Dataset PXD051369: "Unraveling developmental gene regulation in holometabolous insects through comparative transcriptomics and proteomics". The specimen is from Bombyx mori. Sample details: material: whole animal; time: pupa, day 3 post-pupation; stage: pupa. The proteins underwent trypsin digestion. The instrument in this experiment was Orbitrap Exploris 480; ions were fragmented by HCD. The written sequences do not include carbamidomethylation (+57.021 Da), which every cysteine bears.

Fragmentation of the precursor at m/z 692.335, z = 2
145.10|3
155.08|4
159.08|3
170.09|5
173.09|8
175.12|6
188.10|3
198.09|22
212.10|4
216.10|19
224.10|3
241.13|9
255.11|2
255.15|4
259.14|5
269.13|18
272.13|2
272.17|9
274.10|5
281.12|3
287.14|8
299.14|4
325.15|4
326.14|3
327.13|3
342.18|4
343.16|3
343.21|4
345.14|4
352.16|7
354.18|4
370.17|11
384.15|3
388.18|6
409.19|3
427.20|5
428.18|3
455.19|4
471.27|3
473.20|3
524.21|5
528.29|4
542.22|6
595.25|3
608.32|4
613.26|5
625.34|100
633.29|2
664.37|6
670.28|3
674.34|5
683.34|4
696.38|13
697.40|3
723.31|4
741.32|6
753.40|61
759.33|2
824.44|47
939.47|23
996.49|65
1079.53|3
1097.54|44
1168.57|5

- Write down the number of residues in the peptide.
  The peptide is 17 residues long.

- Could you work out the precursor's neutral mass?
  It comes to 1382.655 Da, via (m/z − 1.00728) × 2.

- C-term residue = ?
  Arginine, R.

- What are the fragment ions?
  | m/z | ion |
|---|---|
| 625.34 | y7+ |
| 996.49 | y12+ |
| 753.40 | y9+ |
| 824.44 | y10+ |
| 1097.54 | y13+ |
| 939.47 | y11+ |
| 198.09 | b3-H2O+ |
| 216.10 | b3+ |
| 269.13 | b4-H2O+ |
| 696.38 | y8+ |
| 370.17 | b5-H2O+ |
| 272.17 | y2+ |
| 173.09 | int. TA |
| 287.14 | b4+ |
| 741.32 | b10-H2O+ |
| 542.22 | b7-H2O+ |
| 175.12 | y1+ |
| 388.18 | b5+ |
| 613.26 | b8-H2O+ |
| 427.20 | b6-H2O+ |
| 1168.57 | y14+ |
| 274.10 | int. TGD |
| 259.14 | a4+ |
| 343.21 | y3+ |
| 354.18 | int. PGGAA |
| 345.14 | int. ATGD |
| 528.29 | y6+ |
| 255.15 | y2-NH3+ |
| 683.34 | precursor-H2O++ |
| 212.10 | int. PGG |
| 608.32 | y7-NH3+ |
| 155.08 | int. PG |
| 159.08 | int. GT |
| 670.28 | b9-H2O+ |
| 145.10 | int. TA-CO |
| 471.27 | y5+ |
| 1079.53 | y13-H2O+ |
| 188.10 | a3+ |
| 759.33 | b10+ |

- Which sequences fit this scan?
  GGTATGDAGAPGGAAPR
Confidence: secure, 99%

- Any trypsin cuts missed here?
  It has none.

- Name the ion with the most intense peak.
  The peak at m/z 625.34 is y7+: the last 7 residues (PGGAAPR), charge 1+.

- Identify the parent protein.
  Proteasome subunit alpha type (A0A8R1WES0), residues 243 to 259.

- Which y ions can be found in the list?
  y1, y2, y3, y5, y6, y7, y8, y9, y10, y11, y12, y13 and y14.